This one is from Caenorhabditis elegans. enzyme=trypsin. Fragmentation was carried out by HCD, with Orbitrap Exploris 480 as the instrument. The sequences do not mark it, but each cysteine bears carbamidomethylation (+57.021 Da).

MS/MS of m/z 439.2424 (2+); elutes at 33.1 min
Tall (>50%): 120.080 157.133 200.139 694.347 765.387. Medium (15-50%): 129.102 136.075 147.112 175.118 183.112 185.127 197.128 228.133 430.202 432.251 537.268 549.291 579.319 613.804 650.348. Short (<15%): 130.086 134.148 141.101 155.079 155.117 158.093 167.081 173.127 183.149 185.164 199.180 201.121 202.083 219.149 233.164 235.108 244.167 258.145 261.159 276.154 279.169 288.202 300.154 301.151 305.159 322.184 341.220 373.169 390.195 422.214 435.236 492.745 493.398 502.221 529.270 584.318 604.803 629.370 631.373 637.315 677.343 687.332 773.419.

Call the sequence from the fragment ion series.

A neutral mass of 876.470 Da follows from the precursor at m/z 439.2424 with charge 2+.

From a start of water plus a proton (19.018), the y ions read from the C-terminal end:
y1 147.112: +128.094 = K
y2 276.154: +129.042 = E
y3 390.195: +114.041 = N
y4 537.268: +147.073 = F
y5 650.348: +113.080 = L/I
Intact peptide (MH+) less the final y ion: 227.13 = perhaps A + R, or L/I + N, or Q + V (order unknown)

The b series is read from the N-terminus and starts from a proton (1.007):
b2 228.133: +227.126 = perhaps A + R, or L/I + N, or Q + V (order unknown)
b3 341.220: +113.087 = L/I

These singly charged ions give only part of the sequence: [227.126]LFNEK. Leu and Ile weigh the same, so both are written L.

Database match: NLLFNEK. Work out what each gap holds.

227.126: NL, 227.127 by calculation
Peptide mass: 876.471 Da (calculated).

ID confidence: 95%
Peak assignments: 147.112 y1, 276.154 y2, 390.195 y3, 537.268 y4, 650.348 y5, 228.133 b2, 341.220 b3, 129.102 y1-H2O, 130.086 y1-NH3, 258.145 y2-H2O, 373.169 y3-NH3, 584.318 b5-H2O, 200.139 a2, 120.080 F immonium